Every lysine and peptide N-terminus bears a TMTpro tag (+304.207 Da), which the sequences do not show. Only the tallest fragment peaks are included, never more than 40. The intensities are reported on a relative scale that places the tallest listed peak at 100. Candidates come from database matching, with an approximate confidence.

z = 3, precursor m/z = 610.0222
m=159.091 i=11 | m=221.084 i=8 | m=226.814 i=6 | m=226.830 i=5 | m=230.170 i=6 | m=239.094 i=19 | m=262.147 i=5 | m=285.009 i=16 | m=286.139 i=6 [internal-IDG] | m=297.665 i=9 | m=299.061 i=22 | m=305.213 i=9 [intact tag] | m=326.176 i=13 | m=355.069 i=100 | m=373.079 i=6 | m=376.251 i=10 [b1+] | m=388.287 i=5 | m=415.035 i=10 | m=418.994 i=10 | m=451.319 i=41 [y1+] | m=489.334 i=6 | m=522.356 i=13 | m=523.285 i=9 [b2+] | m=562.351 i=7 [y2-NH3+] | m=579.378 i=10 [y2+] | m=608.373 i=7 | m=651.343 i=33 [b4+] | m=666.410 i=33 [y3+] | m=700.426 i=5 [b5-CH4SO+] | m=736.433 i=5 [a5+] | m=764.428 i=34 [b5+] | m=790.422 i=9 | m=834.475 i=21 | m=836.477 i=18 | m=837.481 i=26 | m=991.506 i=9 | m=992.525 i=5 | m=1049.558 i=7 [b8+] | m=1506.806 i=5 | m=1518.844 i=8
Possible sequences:
1) AM(ox)AGLIDGISQK (secure, 99%)
Molecular formula: C67[13C]14H140N16[15N]4O24S
Precursor error: +1.5 ppm
Cleavages seen: 8 of 11
Precursor neutral mass: 1827.045 Da
Residues whose order the peaks leave open: A3-G4, I6-G8

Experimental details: Digested with trypsin. Run on Orbitrap Fusion Lumos.